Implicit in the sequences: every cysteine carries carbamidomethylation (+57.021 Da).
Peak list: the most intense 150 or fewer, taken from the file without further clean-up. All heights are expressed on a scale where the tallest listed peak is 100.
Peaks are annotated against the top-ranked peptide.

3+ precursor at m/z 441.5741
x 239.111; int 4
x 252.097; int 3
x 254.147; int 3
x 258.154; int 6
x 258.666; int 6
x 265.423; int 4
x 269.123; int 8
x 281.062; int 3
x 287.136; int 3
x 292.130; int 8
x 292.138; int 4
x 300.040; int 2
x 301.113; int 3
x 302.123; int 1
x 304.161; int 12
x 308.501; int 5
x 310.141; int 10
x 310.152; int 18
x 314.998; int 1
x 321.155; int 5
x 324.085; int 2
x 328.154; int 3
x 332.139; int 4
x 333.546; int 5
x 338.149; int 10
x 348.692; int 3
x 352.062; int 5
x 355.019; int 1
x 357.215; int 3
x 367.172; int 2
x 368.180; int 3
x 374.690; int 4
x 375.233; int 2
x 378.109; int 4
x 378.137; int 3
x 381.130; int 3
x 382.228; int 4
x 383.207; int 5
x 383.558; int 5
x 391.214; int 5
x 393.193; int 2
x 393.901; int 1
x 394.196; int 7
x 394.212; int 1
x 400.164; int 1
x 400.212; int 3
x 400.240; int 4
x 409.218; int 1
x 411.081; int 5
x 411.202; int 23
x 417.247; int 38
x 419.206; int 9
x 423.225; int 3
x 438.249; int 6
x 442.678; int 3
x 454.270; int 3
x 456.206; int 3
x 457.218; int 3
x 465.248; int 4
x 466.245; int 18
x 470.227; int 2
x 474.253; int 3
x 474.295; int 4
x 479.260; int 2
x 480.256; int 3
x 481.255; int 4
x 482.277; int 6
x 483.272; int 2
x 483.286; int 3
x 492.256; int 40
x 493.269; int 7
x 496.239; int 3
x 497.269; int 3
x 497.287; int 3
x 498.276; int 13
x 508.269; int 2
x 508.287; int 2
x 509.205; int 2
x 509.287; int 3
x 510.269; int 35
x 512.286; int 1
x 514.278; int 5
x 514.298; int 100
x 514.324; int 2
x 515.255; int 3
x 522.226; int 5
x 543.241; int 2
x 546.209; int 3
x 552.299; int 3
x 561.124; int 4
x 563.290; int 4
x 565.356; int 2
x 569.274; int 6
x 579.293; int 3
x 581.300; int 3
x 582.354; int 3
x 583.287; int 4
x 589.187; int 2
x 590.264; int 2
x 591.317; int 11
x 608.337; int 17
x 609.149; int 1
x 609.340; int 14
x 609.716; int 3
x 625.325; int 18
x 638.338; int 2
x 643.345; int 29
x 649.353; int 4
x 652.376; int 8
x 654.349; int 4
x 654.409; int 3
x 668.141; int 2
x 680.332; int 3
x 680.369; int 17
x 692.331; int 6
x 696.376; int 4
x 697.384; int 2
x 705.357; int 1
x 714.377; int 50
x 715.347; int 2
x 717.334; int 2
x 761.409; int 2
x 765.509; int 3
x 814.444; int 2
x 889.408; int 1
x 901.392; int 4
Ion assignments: 304.161 y2; 417.247 y3; 514.298 y4; 643.345 y5; 714.377 y6; 239.111 b2; 310.152 b3; 411.202 b4; 510.269 b5; 680.369 b7; 287.136 y2-NH3; 400.212 y3-NH3; 497.269 y4-NH3; 625.325 y5-H2O; 696.376 y6-H2O; 348.692 y6-H2O²⁺; 498.276 y9-H2O²⁺; 292.138 b3-H2O; 393.193 b4-H2O; 492.256 b5-H2O; 591.317 b6-H2O; 652.376 a7; 409.218 internal-HATV; 697.384 y6-H2O+i
Sequence: THATVVAEPLER
Match probability: 99%
Formula: C57H95N17O19
Calculated mass: 1321.6990 Da
Precursor error: +1.1 ppm
Cleavages seen: 9 of 11
Source protein: DNA-directed RNA polymerase subunit alpha (rpoA, Q57CT2)
Residues: 24-35
Order not shown by the fragments: T1-H2, E11-R12

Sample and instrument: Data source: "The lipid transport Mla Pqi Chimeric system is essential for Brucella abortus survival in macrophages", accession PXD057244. Sample from Brucella abortus. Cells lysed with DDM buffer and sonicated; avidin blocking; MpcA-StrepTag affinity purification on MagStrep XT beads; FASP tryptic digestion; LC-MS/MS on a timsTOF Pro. Sample details: material: cell lysate; extract: Strep-tag affinity pull-down of MpcA (MagStrep XT beads). Protease used: trypsin. Which instrument? timsTOF Pro.